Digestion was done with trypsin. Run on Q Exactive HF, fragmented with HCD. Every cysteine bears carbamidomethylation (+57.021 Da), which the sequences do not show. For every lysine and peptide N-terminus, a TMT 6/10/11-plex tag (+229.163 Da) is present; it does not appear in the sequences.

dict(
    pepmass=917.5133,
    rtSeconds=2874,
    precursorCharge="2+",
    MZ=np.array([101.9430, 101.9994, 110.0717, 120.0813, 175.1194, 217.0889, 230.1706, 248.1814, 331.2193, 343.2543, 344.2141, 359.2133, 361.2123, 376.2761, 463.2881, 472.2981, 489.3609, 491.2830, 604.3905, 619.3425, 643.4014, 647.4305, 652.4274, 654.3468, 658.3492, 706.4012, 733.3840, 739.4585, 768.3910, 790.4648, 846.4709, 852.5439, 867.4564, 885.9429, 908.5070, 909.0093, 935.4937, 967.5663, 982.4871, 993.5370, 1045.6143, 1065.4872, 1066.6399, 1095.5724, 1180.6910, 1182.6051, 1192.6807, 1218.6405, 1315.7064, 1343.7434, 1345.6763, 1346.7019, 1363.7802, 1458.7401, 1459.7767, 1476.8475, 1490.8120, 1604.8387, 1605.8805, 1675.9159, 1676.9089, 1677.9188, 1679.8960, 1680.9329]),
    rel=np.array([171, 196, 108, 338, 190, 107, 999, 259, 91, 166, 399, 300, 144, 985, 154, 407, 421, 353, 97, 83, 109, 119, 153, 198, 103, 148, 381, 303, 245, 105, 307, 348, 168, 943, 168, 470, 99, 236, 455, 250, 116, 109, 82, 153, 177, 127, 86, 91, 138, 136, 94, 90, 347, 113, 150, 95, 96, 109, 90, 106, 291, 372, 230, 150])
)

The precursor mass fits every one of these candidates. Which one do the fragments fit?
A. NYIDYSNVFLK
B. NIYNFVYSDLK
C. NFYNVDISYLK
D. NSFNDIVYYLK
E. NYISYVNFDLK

C: NFYNVDISYLK. Counting the matched b and y ions gives 6 for A, 7 for B, 20 for C, 8 for D and 7 for E.

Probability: 99%
Peaks accounted for: 376.2761 [y1], 489.3609 [y2], 652.4274 [y3], 739.4585 [y4], 852.5439 [y5], 967.5663 [y6], 1066.6399 [y7], 1180.6910 [y8], 1343.7434 [y9], 1490.8120 [y10], 344.2141 [b1], 491.2830 [b2], 654.3468 [b3], 768.3910 [b4], 867.4564 [b5], 982.4871 [b6], 1095.5724 [b7], 1182.6051 [b8], 1345.6763 [b9], 1458.7401 [b10], 463.2881 [a2], 908.5070 [p-18^2], 909.0093 [p-17^2], 120.0813 [immonium F], 230.1706 [whole tag]